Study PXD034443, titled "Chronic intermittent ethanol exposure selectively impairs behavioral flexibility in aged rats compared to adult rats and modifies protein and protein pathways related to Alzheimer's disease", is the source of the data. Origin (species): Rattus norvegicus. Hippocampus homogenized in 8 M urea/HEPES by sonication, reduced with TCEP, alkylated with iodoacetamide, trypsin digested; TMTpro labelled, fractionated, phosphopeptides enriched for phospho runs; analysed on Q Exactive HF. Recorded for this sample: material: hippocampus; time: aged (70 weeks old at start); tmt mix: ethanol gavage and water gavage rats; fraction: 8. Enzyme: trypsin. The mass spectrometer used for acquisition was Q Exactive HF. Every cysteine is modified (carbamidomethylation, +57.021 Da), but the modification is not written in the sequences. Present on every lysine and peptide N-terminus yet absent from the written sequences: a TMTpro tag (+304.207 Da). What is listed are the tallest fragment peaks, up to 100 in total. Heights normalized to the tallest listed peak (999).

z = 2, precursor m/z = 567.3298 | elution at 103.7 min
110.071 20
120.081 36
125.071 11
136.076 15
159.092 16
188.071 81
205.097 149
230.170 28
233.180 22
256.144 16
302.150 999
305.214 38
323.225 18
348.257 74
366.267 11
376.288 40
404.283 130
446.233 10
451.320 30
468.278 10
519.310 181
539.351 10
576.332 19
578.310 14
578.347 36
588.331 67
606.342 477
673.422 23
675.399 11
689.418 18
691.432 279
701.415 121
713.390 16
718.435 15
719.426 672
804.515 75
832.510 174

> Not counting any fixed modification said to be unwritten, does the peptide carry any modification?
No, none to report.

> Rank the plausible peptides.
VDSLIPW
Conf.: 99%

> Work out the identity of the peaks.
imm. W 159.09 | y1 205.10 | y2 302.15 | whole tag 305.21 | a1 376.29 | b1 404.28 | b2 519.31 | a3 578.35 | b3-H2O 588.33 | b3 606.34 | a4 691.43 | b4-H2O 701.42 | b4 719.43 | a5 804.52 | b5 832.51